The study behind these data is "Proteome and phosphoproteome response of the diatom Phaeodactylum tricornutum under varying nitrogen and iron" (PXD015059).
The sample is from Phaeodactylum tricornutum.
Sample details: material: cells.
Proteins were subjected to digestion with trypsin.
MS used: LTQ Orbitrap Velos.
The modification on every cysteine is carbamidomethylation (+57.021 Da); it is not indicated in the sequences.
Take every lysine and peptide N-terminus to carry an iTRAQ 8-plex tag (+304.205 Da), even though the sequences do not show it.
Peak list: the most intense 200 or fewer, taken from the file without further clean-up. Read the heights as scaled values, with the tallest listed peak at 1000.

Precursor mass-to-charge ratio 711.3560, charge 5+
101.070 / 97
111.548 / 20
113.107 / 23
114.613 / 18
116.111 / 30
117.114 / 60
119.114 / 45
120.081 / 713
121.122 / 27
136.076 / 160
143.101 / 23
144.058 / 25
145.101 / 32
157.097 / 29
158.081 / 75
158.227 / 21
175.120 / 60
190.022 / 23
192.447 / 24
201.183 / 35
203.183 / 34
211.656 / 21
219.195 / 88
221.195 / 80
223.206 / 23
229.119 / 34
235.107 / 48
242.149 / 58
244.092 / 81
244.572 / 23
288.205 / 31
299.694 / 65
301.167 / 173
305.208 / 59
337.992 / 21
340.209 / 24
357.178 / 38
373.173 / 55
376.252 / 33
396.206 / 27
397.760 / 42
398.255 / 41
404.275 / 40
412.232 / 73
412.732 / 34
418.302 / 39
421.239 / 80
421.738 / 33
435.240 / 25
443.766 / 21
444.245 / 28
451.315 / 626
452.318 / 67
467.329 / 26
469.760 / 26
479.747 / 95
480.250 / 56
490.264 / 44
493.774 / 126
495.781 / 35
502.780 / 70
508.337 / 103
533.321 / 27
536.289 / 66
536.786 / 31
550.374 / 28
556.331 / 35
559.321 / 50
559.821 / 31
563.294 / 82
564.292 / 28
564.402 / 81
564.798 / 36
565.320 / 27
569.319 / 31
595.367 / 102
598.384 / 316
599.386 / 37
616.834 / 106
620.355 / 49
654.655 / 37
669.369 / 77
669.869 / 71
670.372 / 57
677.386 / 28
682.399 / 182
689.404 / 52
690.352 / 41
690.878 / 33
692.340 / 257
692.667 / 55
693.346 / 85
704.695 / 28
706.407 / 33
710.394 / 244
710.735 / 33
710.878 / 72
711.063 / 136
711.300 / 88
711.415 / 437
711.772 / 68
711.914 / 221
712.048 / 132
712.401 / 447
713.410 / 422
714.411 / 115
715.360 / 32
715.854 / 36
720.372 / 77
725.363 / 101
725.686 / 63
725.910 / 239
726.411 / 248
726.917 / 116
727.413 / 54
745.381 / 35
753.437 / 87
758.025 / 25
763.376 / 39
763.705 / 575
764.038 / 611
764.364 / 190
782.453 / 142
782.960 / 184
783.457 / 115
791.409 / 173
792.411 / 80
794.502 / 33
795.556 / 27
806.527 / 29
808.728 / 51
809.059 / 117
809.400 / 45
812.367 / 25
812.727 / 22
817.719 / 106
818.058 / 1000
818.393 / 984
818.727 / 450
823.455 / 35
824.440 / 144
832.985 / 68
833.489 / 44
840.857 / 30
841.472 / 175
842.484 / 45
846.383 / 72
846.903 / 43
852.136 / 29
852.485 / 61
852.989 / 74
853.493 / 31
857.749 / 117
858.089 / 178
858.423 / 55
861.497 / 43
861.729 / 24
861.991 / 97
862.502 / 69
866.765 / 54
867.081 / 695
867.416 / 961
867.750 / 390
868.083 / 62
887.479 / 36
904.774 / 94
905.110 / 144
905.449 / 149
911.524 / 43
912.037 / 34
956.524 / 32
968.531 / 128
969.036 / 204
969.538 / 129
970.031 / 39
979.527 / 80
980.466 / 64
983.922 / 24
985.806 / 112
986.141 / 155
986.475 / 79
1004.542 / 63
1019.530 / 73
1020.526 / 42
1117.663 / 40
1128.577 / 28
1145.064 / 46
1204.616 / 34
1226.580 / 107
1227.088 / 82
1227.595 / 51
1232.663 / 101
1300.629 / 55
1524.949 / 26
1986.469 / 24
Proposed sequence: ATAGDTHLGGEDFDNRLVDYFLQDFK [0.90]
Modified residues: only the fixed ones
Error: -9.7 ppm
Explained intensity: 48%
Cleavages seen: 15 of 25
Species: Phaeodactylum tricornutum
Neutral mass: 3551.744 Da
Residues the ladder does not order: T2-D5, T6-H7, G10-D14, N15-R16, Q23-D24
Matched peaks:
101.070 Q immonium
113.107 reporter
116.111 reporter
117.114 reporter
119.114 reporter
121.122 reporter
136.076 Y immonium
242.149 LQ internal
244.092 QD internal
299.694 y2 2+
357.178 LQD internal
376.252 b1
412.232 y4-H2O 2+
412.732 y4-H2O 2+ iso1
421.239 y4 2+
421.738 y4 2+ iso1
451.315 y1
452.318 y1 iso1
479.747 b7 2+
480.250 b7 2+ iso1
536.289 b8 2+
536.786 b8 2+ iso1
564.798 b9 2+
598.384 y2
599.386 y2 iso1
654.655 b16 3+
690.352 y8 2+
692.340 b17 3+
720.372 b5
725.363 b18 3+
763.705 b19 3+
764.038 b19 3+ iso1
809.059 y17 3+
809.400 y17 3+ iso1
818.058 b20 3+
818.393 b20 3+ iso1
818.727 b20 3+ iso2
823.455 y4-H2O
824.440 y4-NH3
841.472 y4
846.383 b14 2+
867.081 b21 3+
867.416 b21 3+ iso1
867.750 b21 3+ iso2
868.083 b21 3+ iso3
904.774 b22 3+
905.110 b22 3+ iso1
905.449 b22 3+ iso2
985.806 b24 3+
986.141 b24 3+ iso1
986.475 b24 3+ iso2
1128.577 b9
1145.064 b19 2+
1226.580 b20 2+
1227.088 b20 2+ iso1
1227.595 b20 2+ iso2